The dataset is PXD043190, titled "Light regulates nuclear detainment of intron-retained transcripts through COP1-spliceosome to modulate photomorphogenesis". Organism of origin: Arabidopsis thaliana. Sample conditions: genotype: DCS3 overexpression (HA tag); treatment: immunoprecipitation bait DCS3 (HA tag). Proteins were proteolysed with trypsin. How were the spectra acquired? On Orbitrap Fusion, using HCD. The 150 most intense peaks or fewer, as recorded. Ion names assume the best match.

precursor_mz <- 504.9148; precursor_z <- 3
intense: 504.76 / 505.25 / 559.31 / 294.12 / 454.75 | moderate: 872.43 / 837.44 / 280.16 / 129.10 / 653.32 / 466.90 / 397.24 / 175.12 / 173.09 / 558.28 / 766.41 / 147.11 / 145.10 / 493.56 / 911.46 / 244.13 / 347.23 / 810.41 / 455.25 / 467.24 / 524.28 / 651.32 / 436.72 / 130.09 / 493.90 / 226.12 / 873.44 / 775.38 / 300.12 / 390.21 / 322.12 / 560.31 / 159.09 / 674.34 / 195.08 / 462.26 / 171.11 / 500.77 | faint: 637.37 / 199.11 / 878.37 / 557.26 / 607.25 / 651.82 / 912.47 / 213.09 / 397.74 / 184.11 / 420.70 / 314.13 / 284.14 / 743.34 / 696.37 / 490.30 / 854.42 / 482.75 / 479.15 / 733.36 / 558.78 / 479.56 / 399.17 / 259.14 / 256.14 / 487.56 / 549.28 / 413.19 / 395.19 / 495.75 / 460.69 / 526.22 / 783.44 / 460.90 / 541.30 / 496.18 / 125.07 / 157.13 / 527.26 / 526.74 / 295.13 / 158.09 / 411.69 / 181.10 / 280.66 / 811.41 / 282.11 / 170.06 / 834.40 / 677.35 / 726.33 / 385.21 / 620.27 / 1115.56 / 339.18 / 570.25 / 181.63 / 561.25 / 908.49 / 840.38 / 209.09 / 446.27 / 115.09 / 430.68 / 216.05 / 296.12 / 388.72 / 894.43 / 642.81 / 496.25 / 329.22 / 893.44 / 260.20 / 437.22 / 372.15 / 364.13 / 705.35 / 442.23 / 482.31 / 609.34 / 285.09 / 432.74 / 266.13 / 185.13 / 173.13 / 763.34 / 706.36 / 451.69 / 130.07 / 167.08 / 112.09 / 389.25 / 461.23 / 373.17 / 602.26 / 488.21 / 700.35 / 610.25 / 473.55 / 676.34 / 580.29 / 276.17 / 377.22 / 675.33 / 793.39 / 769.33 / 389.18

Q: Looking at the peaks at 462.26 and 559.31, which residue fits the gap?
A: The gap equals 97.05 and corresponds to proline (P), which has a residue mass of 97.05.

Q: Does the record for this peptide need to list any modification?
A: No.

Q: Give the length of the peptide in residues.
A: It has 13 residues.

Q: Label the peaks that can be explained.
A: y1 147.11, y2 260.20, y3 347.23, y4 462.26, y5 559.31, y5++ 280.16, y6 674.34, y7 775.38, y8 872.43, y8++ 436.72, y9++ 500.77, y10 1115.56, y10++ 558.28, y11++ 651.32, y12+++ 466.90, y1-H2O 129.10, y1-NH3 130.09, y3-H2O 329.22, y5-H2O 541.30, y8-H2O 854.42, y10-H2O++ 549.28, y11-NH3++ 642.81, b2-NH3 195.08, b4-NH3 496.18, b7-NH3++ 411.69, a2 184.11, internal PDS-H2O 282.11, internal PTD-H2O 296.12, internal PDS 300.12, internal PTD 314.13, internal PWD 399.17, internal DKPT 442.23, internal PTDPD 526.22, imm W 159.09, y5++ isotope 280.66, y8++ isotope 437.22, y12+++ isotope 467.24, y10++ isotope 558.78, y5 isotope 560.31, y11++ isotope 651.82, y8 isotope 873.44

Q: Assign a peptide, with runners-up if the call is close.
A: NPWDKPTDPDSIK (prob. 99%)
Likely co-fragmented peptide: TAALEFTTR, charge 2, m/z 505.27; its peaks: b2 173.09, y1 175.12, b3 244.13, y2 276.17, y3 377.22, y4 524.28, y5 653.32, y6 766.41, y7 837.44, y8 908.49